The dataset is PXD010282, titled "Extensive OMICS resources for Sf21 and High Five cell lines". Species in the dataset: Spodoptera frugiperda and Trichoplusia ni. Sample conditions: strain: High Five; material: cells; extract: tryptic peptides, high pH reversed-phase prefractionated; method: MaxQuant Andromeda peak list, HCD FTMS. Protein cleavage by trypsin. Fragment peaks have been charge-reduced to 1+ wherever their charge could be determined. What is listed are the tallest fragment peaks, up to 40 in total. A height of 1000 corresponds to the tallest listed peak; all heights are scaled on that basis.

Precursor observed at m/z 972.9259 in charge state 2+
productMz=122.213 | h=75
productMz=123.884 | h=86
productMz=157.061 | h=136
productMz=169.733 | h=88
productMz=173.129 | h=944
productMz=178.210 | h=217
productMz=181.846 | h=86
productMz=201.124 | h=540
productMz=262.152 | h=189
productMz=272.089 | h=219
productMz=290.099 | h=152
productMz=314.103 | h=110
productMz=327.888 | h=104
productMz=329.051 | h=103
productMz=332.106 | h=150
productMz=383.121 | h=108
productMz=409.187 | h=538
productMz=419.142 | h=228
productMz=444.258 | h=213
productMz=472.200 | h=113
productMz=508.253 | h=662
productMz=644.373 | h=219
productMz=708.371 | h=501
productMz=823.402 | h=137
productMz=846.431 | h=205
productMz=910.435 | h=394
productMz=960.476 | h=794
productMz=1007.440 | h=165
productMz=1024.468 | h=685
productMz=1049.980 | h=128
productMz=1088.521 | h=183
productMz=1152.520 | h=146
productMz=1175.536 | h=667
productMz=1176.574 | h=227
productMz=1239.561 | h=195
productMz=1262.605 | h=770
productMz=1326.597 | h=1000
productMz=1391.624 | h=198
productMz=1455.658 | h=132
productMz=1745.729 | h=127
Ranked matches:
  SLSSDESSQNSDSIVM[+15.9949]SR (very strong, 99%)
Calculated monoisotopic mass: 1943.8378 Da; Precursor mass error: -0.3 ppm; Matched intensity: 77%; Bonds covered: 12 of 17; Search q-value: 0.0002; Organism: Trichoplusia ni
What each peak is:
262.152,y2
409.187,y3
508.253,y4
708.371,y6
823.402,y7
910.435,y8
1024.468,y9
1152.520,y10
1239.561,y11
1326.597,y12
1455.658,y13
201.124,b2
444.258,y4-CH4SO
644.373,y6-CH4SO
846.431,y8-CH4SO
960.476,y9-CH4SO
1007.440,y9-NH3
1262.605,y12-CH4SO
472.200,b5-H2O
173.129,a2
272.089,int(SSD-H2O)
290.099,int(SSD)
419.142,int(SSDE)